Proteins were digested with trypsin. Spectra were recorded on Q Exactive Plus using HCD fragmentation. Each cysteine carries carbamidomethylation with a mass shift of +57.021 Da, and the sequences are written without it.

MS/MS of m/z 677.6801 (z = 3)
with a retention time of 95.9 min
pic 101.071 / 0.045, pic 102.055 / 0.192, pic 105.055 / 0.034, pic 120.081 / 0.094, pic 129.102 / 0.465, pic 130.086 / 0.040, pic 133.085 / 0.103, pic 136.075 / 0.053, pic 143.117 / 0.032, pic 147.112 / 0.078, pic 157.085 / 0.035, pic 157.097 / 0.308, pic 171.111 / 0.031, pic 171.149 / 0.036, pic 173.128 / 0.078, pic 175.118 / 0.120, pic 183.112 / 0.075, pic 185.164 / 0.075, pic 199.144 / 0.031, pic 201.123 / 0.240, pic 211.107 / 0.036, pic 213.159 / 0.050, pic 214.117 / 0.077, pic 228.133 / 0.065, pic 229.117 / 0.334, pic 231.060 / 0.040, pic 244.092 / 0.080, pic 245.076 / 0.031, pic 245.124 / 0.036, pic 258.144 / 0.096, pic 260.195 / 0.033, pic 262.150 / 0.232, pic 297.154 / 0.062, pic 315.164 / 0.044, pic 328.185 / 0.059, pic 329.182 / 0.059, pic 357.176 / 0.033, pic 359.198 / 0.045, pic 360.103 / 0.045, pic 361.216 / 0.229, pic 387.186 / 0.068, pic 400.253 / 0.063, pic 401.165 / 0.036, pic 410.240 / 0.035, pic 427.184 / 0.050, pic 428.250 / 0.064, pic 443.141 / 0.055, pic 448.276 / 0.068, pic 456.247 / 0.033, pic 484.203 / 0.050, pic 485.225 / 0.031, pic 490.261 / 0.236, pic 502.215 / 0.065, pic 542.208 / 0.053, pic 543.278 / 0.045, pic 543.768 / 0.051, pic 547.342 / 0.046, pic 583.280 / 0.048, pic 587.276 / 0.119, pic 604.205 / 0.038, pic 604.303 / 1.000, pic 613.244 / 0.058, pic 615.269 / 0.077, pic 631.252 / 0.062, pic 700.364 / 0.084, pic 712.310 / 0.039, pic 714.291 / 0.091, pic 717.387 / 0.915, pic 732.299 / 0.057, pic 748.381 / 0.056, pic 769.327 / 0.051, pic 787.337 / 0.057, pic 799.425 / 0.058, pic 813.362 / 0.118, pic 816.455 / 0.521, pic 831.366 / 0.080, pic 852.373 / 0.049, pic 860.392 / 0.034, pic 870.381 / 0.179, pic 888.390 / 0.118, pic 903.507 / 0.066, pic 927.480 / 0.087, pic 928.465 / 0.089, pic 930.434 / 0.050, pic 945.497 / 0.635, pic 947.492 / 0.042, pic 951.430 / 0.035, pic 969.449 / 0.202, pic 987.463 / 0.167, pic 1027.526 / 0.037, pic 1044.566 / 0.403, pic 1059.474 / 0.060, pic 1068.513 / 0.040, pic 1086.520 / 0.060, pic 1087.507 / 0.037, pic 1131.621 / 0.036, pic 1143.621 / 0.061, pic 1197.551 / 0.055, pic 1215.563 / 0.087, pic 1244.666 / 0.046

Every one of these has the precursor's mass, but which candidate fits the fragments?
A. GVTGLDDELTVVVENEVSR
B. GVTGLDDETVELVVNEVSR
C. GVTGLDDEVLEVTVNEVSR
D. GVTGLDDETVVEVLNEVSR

Candidate D, GVTGLDDETVVEVLNEVSR.

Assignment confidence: near certain, 99%
Peak identities: 175.118 y1+ +R, 262.150 y2+ +S, 361.216 y3+ +V, 490.261 y4+ +E, 604.303 y5+ +N, 717.387 y6+ +L, 359.198 y6++, 816.455 y7+ +V, 945.497 y8+ +E, 1044.566 y9+ +V, 1143.621 y10+ +V, 1244.666 y11+ +T, 157.097 b2+ +GV, 258.144 b3+ +T, 315.164 b4+ +G, 428.250 b5+ +L, 543.278 b6+ +D, 787.337 b8+ +DE, 888.390 b9+ +T, 987.463 b10+ +V, 1086.520 b11+ +V, 1215.563 b12+ +E, 245.124 y2-NH3+, 587.276 y5-NH3+, 700.364 y6-NH3+, 799.425 y7-NH3+, 927.480 y8-H2O+, 928.465 y8-NH3+, 1027.526 y9-NH3+, 297.154 b4-H2O+, 410.240 b5-H2O+, 769.327 b8-H2O+, 870.381 b9-H2O+, 969.449 b10-H2O+, 1068.513 b11-H2O+, 1197.551 b12-H2O+, 129.102 a2+, 400.253 a5+, 860.392 a9+, 143.117 int GL-CO, 171.111 int GL, 171.149 int VV-CO, 173.128 int VT-CO, 183.112 int VT-H2O, 185.164 int VL-CO, 199.144 int VV, 201.123 int VT, 213.159 int VL, 228.133 int LN, 229.117 int LD, 231.060 int DD, 244.092 int NE, 245.076 int DE, 328.185 int VVE, 357.176 int LNE, 360.103 int DDE, 387.186 int TGLD, 401.165 int GLDD, 456.247 int EVLN, 102.055 imm E